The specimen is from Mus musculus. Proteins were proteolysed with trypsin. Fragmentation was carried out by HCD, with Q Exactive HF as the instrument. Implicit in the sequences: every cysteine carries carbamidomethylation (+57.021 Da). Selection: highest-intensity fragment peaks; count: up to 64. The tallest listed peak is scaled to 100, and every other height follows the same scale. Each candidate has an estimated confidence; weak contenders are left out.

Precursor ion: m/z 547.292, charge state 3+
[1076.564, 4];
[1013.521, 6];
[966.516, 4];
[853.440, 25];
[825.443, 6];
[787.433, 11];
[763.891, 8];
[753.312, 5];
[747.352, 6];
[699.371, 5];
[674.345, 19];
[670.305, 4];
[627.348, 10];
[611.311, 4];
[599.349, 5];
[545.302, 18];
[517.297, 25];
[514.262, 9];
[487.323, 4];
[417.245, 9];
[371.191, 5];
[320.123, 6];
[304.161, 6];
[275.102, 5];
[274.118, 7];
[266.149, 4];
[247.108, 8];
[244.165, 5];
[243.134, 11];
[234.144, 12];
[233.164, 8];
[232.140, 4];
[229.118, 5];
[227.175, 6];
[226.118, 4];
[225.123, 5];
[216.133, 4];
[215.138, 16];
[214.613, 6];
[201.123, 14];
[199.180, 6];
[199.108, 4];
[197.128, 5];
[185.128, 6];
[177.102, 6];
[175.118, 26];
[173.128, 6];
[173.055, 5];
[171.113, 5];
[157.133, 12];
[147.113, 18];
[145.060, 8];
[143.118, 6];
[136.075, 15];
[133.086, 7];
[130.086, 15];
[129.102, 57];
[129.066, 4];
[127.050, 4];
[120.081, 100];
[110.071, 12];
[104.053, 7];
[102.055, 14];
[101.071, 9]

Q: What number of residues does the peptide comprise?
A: 13 residues.

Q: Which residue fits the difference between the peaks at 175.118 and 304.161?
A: Difference 129.043, in line with glutamate (E) (residue mass 129.043).

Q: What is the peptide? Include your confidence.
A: IEDRIPELEQLER (confidence 99%)

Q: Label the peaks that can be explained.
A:
  101.071 Imm-Q
  102.055 Imm-E
  175.118 y1
  215.138 a2
  225.123 b2-H2O
  243.134 b2
  304.161 y2
  371.191 int. LEQ
  417.245 y3
  514.262 b4
  545.302 y4
  599.349 a5
  627.348 b5
  674.345 y5
  699.371 y11^2
  763.891 y12^2
  787.433 y6
  825.443 a7
  853.440 b7
  966.516 b8
  1013.521 y8